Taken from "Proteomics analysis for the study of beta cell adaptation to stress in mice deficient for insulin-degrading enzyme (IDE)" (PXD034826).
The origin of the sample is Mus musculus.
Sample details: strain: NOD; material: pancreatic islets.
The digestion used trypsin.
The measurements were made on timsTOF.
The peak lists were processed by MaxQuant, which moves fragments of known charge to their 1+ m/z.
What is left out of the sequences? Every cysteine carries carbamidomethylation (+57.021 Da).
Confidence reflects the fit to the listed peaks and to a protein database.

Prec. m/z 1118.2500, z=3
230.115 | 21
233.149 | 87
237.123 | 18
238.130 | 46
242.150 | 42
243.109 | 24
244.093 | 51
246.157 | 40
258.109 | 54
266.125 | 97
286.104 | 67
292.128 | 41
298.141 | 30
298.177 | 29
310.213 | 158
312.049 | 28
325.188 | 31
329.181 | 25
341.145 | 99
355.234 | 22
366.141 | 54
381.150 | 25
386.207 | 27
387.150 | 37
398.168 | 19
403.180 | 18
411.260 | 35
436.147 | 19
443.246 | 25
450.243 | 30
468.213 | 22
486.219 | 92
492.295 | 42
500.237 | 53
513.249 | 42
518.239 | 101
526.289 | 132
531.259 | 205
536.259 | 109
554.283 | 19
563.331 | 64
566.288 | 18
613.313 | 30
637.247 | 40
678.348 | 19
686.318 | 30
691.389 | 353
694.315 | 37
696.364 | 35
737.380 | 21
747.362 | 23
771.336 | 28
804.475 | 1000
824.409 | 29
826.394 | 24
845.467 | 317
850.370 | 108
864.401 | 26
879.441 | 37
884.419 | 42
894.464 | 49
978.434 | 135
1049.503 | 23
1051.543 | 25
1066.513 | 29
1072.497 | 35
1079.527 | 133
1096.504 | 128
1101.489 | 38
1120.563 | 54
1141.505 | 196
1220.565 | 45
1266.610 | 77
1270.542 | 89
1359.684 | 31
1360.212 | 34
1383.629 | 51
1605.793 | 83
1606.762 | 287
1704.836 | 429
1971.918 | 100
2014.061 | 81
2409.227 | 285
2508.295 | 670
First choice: LIQHAQIPPEDSEIITNMAHLGVPIVTDSTL [90%]
Mods: none | Error: -3.1 ppm | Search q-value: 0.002 | Taxon: Mus musculus | Observed mass: 3351.728 Da | Order not fixed by the main ion series: L1-Q3, P8-A19, H20-G22, P24-V26, T27-S29, T30-L31
Peak identities: 233.149 is y2, 238.130 is internal QH-CO, 242.150 is internal IQ, 266.125 is internal QH, 310.213 is internal VPI, 329.181 is internal ITN, 355.234 is b3, 411.260 is internal PIVT, 492.295 is b4, 526.289 is internal PIVTD, 536.259 is y5, 563.331 is b5, 613.313 is b11-NH3++, 691.389 is b6, 804.475 is b7, 845.467 is y8, 1051.543 is b19++, 2409.227 is b22, 2508.295 is b23